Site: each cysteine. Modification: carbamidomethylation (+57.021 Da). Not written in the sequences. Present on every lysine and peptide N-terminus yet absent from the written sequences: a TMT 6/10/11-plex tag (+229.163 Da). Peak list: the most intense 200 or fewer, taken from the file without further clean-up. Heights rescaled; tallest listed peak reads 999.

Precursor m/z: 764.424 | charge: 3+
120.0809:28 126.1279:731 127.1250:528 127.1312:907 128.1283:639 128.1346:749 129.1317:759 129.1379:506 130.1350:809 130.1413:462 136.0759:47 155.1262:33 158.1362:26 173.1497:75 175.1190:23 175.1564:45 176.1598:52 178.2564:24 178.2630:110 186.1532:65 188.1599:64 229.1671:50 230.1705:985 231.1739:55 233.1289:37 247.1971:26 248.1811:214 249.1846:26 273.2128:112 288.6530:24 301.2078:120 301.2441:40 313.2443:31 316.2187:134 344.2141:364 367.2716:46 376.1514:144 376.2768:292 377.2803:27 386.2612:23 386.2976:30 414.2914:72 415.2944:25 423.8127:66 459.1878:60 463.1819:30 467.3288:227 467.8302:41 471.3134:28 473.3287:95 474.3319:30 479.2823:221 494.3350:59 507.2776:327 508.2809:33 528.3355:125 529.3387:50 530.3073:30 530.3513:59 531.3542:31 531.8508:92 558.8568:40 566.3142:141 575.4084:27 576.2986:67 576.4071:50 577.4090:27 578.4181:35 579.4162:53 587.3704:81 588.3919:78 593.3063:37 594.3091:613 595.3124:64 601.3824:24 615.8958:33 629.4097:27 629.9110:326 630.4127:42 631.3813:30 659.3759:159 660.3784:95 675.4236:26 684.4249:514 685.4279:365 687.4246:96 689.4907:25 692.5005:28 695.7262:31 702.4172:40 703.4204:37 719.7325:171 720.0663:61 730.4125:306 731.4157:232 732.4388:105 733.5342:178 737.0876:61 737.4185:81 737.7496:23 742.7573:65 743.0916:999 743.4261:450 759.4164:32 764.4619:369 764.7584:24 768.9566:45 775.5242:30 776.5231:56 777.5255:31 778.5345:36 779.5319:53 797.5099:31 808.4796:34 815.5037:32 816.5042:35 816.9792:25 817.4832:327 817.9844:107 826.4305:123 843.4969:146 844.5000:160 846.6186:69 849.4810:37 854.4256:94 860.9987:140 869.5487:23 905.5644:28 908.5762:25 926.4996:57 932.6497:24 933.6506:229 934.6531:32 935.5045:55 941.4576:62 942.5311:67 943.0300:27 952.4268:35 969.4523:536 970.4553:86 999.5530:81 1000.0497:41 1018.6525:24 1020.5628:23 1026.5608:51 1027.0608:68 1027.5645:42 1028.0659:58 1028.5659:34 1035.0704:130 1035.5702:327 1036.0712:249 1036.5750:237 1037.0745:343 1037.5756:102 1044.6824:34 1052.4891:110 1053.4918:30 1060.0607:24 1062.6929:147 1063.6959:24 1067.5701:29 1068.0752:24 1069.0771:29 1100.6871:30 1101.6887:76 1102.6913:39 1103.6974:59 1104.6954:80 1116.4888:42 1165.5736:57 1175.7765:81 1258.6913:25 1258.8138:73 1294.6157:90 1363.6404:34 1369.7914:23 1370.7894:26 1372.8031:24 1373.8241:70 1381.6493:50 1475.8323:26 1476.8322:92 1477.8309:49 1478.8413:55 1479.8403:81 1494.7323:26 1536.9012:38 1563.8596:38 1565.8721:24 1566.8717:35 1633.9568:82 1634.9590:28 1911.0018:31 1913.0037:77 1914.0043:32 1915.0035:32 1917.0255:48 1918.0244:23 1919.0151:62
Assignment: NYSPYDM(+15.99)LESIKK
Posterior probability: 0.99
Competing matches: none in contention
Modifications: oxidation on M7
Molecular formula: C95[13C]12H170N19[15N]3O30S
Theoretical neutral mass: 2290.2488 Da
Backbone bonds with an ion: 11 of 12
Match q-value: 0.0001
Source protein: Annexin (Anxa2, A0A8C2QG32)
Protein positions: 234-246
Protein's organism: Cricetulus griseus
Neutral mass: 2290.250 Da
Stretches of unproven order: P4-Y5
Peak identities:
| m/z | ion |
|---|---|
| 126.1279 | reporter ion |
| 127.1250 | reporter ion |
| 127.1312 | reporter ion |
| 128.1283 | reporter ion |
| 128.1346 | reporter ion |
| 129.1317 | reporter ion |
| 129.1379 | reporter ion |
| 130.1350 | reporter ion |
| 130.1413 | reporter ion |
| 136.0759 | immonium Y |
| 230.1705 | cleaved tag |
| 231.1739 | cleaved tag isotope |
| 316.2187 | a1 |
| 344.2141 | b1 |
| 367.2716 | y2++ |
| 376.1514 | PYD internal |
| 376.2768 | y1 |
| 377.2803 | y1 isotope |
| 423.8127 | y3++ |
| 463.1819 | SPYD internal |
| 467.3288 | y4++ |
| 467.8302 | y4++ isotope |
| 479.2823 | a2 |
| 507.2776 | b2 |
| 508.2809 | b2 isotope |
| 531.8508 | y5++ |
| 566.3142 | a3 |
| 576.2986 | b3-H2O |
| 588.3919 | y6++ |
| 594.3091 | b3 |
| 595.3124 | b3 isotope |
| 687.4246 | ESIK internal |
| 733.5342 | y2 |
| 743.0916 | precursor-CH4SO+++ |
| 743.4261 | precursor-CH4SO+++ isotope |
| 817.4832 | y10-CH4SO++ |
| 817.9844 | y10-CH4SO++ isotope |
| 826.4305 | a5 |
| 846.6186 | y3 |
| 849.4810 | y10++ |
| 854.4256 | b5 |
| 933.6506 | y4 |
| 934.6531 | y4 isotope |
| 941.4576 | a6 |
| 952.4268 | b6-NH3 |
| 969.4523 | b6 |
| 970.4553 | b6 isotope |
| 1044.6824 | y5-H2O |
| 1052.4891 | b7-CH4SO |
| 1053.4918 | b7-CH4SO isotope |
| 1062.6929 | y5 |
| 1063.6959 | y5 isotope |
| 1116.4888 | b7 |
| 1165.5736 | b8-CH4SO |
| 1175.7765 | y6 |
| 1258.8138 | y7-CH4SO |
| 1294.6157 | b9-CH4SO |
| 1381.6493 | b10-CH4SO |
| 1494.7323 | b11-CH4SO |
| 1536.9012 | y9-CH4SO |
| 1633.9568 | y10-CH4SO |
| 1634.9590 | y10-CH4SO isotope |
Likely also present: ALNMAIPGGPK [z=2] - b2 414.2914, y2 473.3287, b3 528.3355, y3 530.3513, y4 587.3704, b4 659.3759, y5 684.4249, b5 730.4125, y6 797.5099, b6 843.4969

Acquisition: Organism: Cricetulus griseus. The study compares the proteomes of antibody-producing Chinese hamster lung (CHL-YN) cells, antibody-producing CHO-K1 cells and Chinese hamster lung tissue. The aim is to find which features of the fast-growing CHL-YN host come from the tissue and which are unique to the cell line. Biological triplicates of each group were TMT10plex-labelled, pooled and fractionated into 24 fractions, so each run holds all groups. The sample: tmt channels: CHO-K1-IgG cells, CHL-YN-IgG cells, lung tissue (triplicates); fraction: 24. Peptides were produced with trypsin as the protease. Setup: Orbitrap Fusion Lumos, HCD.